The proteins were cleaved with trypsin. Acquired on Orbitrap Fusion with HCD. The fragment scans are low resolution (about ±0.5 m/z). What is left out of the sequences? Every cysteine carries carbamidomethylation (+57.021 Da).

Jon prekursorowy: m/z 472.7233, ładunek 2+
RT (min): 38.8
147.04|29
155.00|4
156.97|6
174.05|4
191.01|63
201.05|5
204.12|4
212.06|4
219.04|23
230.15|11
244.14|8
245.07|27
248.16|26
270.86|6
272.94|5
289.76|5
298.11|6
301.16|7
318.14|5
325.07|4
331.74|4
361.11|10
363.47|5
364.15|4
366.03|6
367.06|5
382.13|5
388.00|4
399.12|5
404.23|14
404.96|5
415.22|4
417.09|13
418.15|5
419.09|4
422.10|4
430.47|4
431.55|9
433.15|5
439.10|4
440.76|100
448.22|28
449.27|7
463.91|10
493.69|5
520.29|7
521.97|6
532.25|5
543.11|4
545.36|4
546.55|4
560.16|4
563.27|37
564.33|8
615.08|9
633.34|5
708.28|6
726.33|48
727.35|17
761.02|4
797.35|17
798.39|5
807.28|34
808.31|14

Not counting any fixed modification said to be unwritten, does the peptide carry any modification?
Yes, as follows: oxidation on M1.

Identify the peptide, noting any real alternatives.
{"M(+15.99)AYDSLTK": "99%"}

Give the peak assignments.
[(191.01, "a2"), (726.33, "y6"), (563.27, "y5"), (147.04, "y1"), (448.22, "y4"), (248.16, "y2"), (219.04, "b2"), (797.35, "y7"), (727.35, "y6 13C"), (230.15, "y2-H2O"), (463.91, "p-H2O++"), (361.11, "y3"), (564.33, "y5 13C"), (449.27, "y4 13C"), (708.28, "y6-H2O"), (382.13, "b3"), (201.05, "b2-H2O")]

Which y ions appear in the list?
y1, y2, y3, y4, y5, y6 and y7.

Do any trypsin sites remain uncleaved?
There are none.

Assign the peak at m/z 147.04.
The signal at m/z 147.04 is annotated y1: the last residue (K), charge 1+.